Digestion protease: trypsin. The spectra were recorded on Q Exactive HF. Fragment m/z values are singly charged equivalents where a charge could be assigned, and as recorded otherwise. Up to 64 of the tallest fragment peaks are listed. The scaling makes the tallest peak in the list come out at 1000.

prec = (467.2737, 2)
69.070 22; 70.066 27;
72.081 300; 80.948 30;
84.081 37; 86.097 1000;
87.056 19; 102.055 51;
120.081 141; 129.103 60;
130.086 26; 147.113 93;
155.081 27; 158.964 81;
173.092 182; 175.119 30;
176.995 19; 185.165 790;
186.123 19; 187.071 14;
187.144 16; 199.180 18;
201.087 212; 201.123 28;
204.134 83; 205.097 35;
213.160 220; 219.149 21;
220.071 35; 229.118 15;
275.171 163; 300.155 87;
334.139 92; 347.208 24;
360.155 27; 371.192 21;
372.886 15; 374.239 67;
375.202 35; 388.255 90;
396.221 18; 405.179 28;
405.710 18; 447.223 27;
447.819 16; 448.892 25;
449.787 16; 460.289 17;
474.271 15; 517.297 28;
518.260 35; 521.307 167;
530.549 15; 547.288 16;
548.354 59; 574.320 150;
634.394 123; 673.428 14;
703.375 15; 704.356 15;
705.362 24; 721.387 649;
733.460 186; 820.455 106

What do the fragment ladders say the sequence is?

In neutral form, the 2+ precursor at m/z 467.2737 has a mass of 932.533 Da.

y-ion ladder, read starting at the C-terminus, from H2O plus a proton (19.018):
y1 147.113: +128.095 = K
y2 204.134: +57.021 = G
y3 275.171: +71.037 = A
y4 388.255: +113.084 = L/I
y5 517.297: +129.042 = E
y6 574.320: +57.023 = G
y7 721.387: +147.067 = F
y8 820.455: +99.068 = V
End of the y ladder to MH+: 113.09 = L/I

The matched sequence, IVFGELAGK, has a theoretical mass of 932.533 Da. The mass differences alone cannot distinguish L from I.

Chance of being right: 99%
Fragment assignments: imm. V = 72.081, imm. K-NH3 = 84.081, imm. L/I = 86.097, imm. E = 102.055, imm. F = 120.081, y1-H2O = 129.103, y1-NH3 = 130.086, y1 = 147.113, a2 = 185.165, y2-H2O = 186.123, int(GE) = 187.071, y2 = 204.134, int(FG) = 205.097, b2 = 213.160, y3 = 275.171, int(GEL) = 300.155, int(FGE) = 334.139, int(GELA) = 371.192, y4 = 388.255, int(FGEL) = 447.223, y5 = 517.297, y6 = 574.320, y7-H2O = 703.375, y7-NH3 = 704.356, y7 = 721.387, y8 = 820.455